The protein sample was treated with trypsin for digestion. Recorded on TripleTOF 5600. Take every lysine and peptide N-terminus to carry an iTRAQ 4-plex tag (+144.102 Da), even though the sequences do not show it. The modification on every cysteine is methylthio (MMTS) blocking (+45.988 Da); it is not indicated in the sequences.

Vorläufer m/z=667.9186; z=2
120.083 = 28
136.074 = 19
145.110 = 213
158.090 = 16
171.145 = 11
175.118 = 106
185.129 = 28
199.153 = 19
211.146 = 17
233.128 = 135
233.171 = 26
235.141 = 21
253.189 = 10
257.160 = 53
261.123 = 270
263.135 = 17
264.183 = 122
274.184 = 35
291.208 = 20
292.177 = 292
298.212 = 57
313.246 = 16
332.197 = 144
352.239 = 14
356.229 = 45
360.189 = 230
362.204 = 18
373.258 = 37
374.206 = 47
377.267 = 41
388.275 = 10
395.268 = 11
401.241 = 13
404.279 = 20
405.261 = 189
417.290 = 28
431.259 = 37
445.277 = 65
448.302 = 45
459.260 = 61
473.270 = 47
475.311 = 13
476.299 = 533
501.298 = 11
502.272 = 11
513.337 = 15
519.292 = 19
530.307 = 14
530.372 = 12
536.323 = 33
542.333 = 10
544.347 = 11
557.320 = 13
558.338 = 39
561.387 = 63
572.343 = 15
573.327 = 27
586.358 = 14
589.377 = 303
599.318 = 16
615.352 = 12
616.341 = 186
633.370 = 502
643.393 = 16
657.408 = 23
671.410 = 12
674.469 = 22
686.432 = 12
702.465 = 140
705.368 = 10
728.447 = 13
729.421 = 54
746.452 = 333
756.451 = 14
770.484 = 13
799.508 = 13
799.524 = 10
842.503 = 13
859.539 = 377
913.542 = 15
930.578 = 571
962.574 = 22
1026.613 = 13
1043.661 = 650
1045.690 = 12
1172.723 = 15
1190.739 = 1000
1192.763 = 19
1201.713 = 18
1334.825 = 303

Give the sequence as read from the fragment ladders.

The 2+ precursor at m/z 667.9186 corresponds to a neutral mass of 1333.823 Da.

y-ion ladder, read starting at the C-terminus, from H2O plus a proton (19.018):
y1 175.118: +156.100 = R
y2 274.184: +99.066 = V
y3 373.258: +99.074 = V
y4 536.323: +163.065 = Y
y5 633.370: +97.047 = P
y6 746.452: +113.082 = L/I
y7 859.539: +113.087 = L/I
y8 930.578: +71.039 = A
y9 1043.661: +113.083 = L/I
From the last y ion to the whole peptide (MH+): 291.17 = F with the terminal +144.10

b ions read from the N-terminal end; the starting point is a proton (1.007):
b1 292.177: +291.170 = F with the terminal +144.10
b2 405.261: +113.084 = L/I
b3 476.299: +71.038 = A
b4 589.377: +113.078 = L/I
b5 702.465: +113.088 = L/I
b6 799.524: +97.059 = P
b7 962.574: +163.050 = Y
Delta (MH+ - H2O - last b): 354.25 = an unresolved gap

The matched peptide is FLALLPYVVR, calculated mass 1333.824 Da. Note that the steps do not separate L from I.

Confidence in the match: 0.99
Marked peaks: {"1043.661": "y9", "930.578": "y8", "476.299": "b3", "633.370": "y5", "859.539": "y7", "746.452": "y6", "589.377": "b4", "1334.825": "precursor", "292.177": "b1", "261.123": "internal PY", "360.189": "internal PYV", "145.110": "whole tag", "405.261": "b2", "616.341": "y5-NH3", "702.465": "b5", "233.128": "internal PY-CO", "264.183": "a1", "175.118": "y1", "561.387": "a4", "459.260": "internal PYVV", "298.212": "internal LAL", "729.421": "y6-NH3", "257.160": "y2-NH3", "374.206": "internal LPY", "356.229": "y3-NH3", "448.302": "a3", "377.267": "a2", "373.258": "y3", "274.184": "y2", "536.323": "y4", "185.129": "internal LA", "120.083": "F immonium", "962.574": "b7", "674.469": "a5", "519.292": "y4-NH3", "136.074": "Y immonium", "362.204": "internal YVV", "211.146": "internal LP", "158.090": "y1-NH3", "913.542": "y8-NH3", "842.503": "y7-NH3", "395.268": "internal ALLP", "799.524": "b6"}